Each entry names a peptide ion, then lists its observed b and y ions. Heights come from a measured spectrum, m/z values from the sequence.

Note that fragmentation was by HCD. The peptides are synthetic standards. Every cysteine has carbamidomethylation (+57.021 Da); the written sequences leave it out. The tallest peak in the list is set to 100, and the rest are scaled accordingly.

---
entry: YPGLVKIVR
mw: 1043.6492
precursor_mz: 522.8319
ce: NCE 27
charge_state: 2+
mz: [175.119, 261.123, 274.187, 318.145, 387.271, 392.774, 431.229, 441.300, 515.366, 530.297, 614.435, 727.519, 784.540, 870.545, 881.593]
intensity: [3, 6, 1, 4, 4, 13, 5, 100, 11, 3, 14, 3, 23, 1, 6]
assignment: ["y1", "b2", "y2", "b3", "y3", "y7(2+)", "b4", "y8(2+)", "y4", "b5", "y5", "y6", "y7", "b8", "y8"]

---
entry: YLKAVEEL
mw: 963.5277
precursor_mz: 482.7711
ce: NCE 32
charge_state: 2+
mz: [132.102, 261.145, 277.155, 352.703, 405.250, 476.287, 489.255, 575.355, 688.388, 704.398, 801.472, 833.440]
intensity: [100, 4, 15, 7, 5, 28, 3, 19, 52, 31, 11, 19]
assignment: ["y1", "y2", "b2", "b6(2+)", "b3", "b4", "y4", "b5", "y6", "b6", "y7", "b7"]

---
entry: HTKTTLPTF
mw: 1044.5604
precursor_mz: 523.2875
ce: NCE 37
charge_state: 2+
mz: [166.086, 239.114, 267.134, 285.156, 341.698, 364.187, 390.224, 440.748, 468.257, 477.271, 569.304, 682.388, 807.461, 880.489, 908.509]
intensity: [48, 66, 75, 2, 4, 100, 5, 6, 9, 4, 17, 58, 4, 3, 4]
assignment: ["y1", "b2", "y2", "b5(2+)", "b6(2+)", "y3", "b7(2+)", "b8(2+)", "b4", "y4", "b5", "b6", "y7", "b8", "y8"]

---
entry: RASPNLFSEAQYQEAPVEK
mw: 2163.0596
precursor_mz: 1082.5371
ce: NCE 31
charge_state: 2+
mz: [147.113, 228.146, 276.155, 315.178, 375.224, 472.277, 501.754, 526.273, 543.314, 601.302, 639.357, 672.356, 786.426, 800.415, 811.384, 846.902, 873.458, 895.429, 963.478, 1002.500, 1073.537, 1091.537, 1162.574, 1201.596, 1364.659, 1378.649, 1492.718, 1621.760, 1692.798]
intensity: [8, 4, 25, 4, 2, 100, 2, 4, 27, 4, 10, 8, 14, 2, 8, 2, 8, 4, 4, 12, 18, 4, 4, 18, 14, 4, 4, 29, 39]
assignment: ["y1", "b2", "y2", "b3", "y3", "y4", "b9(2+)", "b5", "y5", "b11(2+)", "b6", "y6", "b7", "y7", "b14(2+)", "b15(2+)", "b8", "b16(2+)", "y8", "b9", "b10", "y9", "y10", "b11", "b12", "y12", "b13", "b14", "b15"]

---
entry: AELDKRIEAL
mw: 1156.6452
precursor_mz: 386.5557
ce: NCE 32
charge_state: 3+
mz: [132.102, 201.087, 203.139, 314.171, 357.201, 365.235, 413.743, 422.748, 429.198, 478.264, 479.290, 513.783, 543.811, 601.367, 713.394, 729.462, 826.478, 844.489, 955.521]
intensity: [94, 100, 25, 8, 18, 22, 20, 21, 4, 26, 27, 4, 11, 23, 68, 48, 54, 74, 20]
assignment: ["y1", "b2", "y2", "b3", "b6(2+)", "y6(2+)", "b7(2+)", "y7(2+)", "b4", "b8(2+)", "y8(2+)", "b9(2+)", "y9(2+)", "y5", "b6", "y6", "b7", "y7", "b8"]

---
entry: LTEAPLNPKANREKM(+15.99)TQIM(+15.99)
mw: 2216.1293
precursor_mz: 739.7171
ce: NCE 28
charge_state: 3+
mz: [166.053, 215.139, 279.137, 344.182, 415.219, 508.244, 739.876, 796.898, 853.440, 855.454, 901.966, 905.978, 937.485, 970.007, 1002.006, 1026.549, 1052.530]
intensity: [8, 29, 4, 12, 12, 1, 30, 7, 5, 2, 100, 8, 33, 21, 55, 4, 16]
assignment: ["y1", "b2", "y2", "b3", "b4", "y4", "y12(2+)", "y13(2+)", "y14(2+)", "b15(2+)", "y15(2+)", "b16(2+)", "y16(2+)", "b17(2+)", "y17(2+)", "b18(2+)", "y18(2+)"]

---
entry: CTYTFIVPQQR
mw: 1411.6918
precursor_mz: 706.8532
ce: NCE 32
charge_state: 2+
mz: [175.119, 262.086, 303.178, 425.149, 526.197, 528.289, 627.357, 673.265, 740.441, 887.510, 988.557, 1151.621, 1252.668]
intensity: [10, 28, 2, 12, 6, 100, 53, 2, 54, 53, 53, 33, 3]
assignment: ["y1", "b2", "y2", "b3", "b4", "y4", "y5", "b5", "y6", "y7", "y8", "y9", "y10"]

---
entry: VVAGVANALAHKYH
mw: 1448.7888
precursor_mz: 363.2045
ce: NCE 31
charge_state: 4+
mz: [156.077, 199.144, 270.181, 292.651, 319.140, 327.203, 328.169, 342.182, 384.711, 420.230, 426.271, 447.235, 477.251, 512.770, 584.294, 590.815, 655.331, 768.415, 839.452, 1024.532]
intensity: [100, 23, 11, 21, 22, 64, 22, 9, 18, 27, 14, 22, 18, 15, 21, 3, 30, 9, 5, 2]
assignment: ["y1", "b2", "b3", "y4(2+)", "y2", "b4", "y5(2+)", "y9(3+)", "y6(2+)", "y7(2+)", "b5", "y3", "y8(2+)", "y9(2+)", "y4", "y11(2+)", "y5", "y6", "y7", "y9"]

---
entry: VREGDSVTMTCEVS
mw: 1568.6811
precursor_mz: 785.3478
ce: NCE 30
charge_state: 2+
mz: [106.050, 205.118, 256.177, 422.712, 488.232, 494.192, 538.756, 557.268, 595.239, 618.771, 644.300, 683.292, 732.827, 743.368, 844.416, 975.456, 1076.504, 1236.535, 1365.577]
intensity: [9, 31, 4, 8, 14, 9, 32, 30, 6, 17, 15, 24, 7, 81, 69, 99, 65, 24, 100]
assignment: ["y1", "y2", "b2", "b8(2+)", "b9(2+)", "y4", "b10(2+)", "b5", "y5", "b11(2+)", "b6", "b12(2+)", "b13(2+)", "b7", "b8", "b9", "b10", "b11", "b12"]

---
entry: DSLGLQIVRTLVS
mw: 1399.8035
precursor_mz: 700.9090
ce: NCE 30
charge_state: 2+
mz: [106.050, 203.066, 205.118, 316.150, 373.172, 486.256, 491.788, 542.311, 575.351, 598.854, 614.314, 674.420, 727.398, 787.504, 826.467, 915.562, 982.568, 1028.646, 1083.616, 1085.668, 1196.700]
intensity: [3, 18, 42, 22, 81, 36, 47, 41, 47, 8, 17, 58, 25, 70, 10, 100, 19, 18, 52, 52, 69]
assignment: ["y1", "b2", "y2", "b3", "b4", "b5", "b9(2+)", "b10(2+)", "y5", "b11(2+)", "b6", "y6", "b7", "y7", "b8", "y8", "b9", "y9", "b10", "y10", "b11"]

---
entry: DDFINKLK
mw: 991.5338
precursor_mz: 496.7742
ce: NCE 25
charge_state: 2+
mz: [147.113, 231.061, 260.197, 378.130, 381.747, 439.261, 491.214, 502.335, 615.419, 762.487, 846.436]
intensity: [30, 40, 10, 50, 100, 60, 10, 70, 60, 40, 20]
assignment: ["y1", "b2", "y2", "b3", "y6(2+)", "y7(2+)", "b4", "y4", "y5", "y6", "b7"]

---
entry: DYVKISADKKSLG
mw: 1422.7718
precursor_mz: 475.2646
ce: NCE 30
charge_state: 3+
mz: [189.123, 266.676, 279.098, 324.190, 359.708, 378.166, 403.224, 404.250, 459.766, 523.814, 532.345, 573.348, 574.819, 618.335, 619.345, 647.372, 654.880, 706.377, 718.409, 805.441, 892.441, 918.525]
intensity: [5, 16, 38, 5, 3, 7, 12, 12, 19, 67, 12, 100, 2, 3, 5, 12, 9, 3, 9, 26, 3, 22]
assignment: ["y2", "y5(2+)", "b2", "y6(2+)", "y7(2+)", "b3", "y8(2+)", "y4", "y9(2+)", "y10(2+)", "y5", "y11(2+)", "b10(2+)", "b11(2+)", "b5", "y6", "y12(2+)", "b6", "y7", "y8", "b8", "y9"]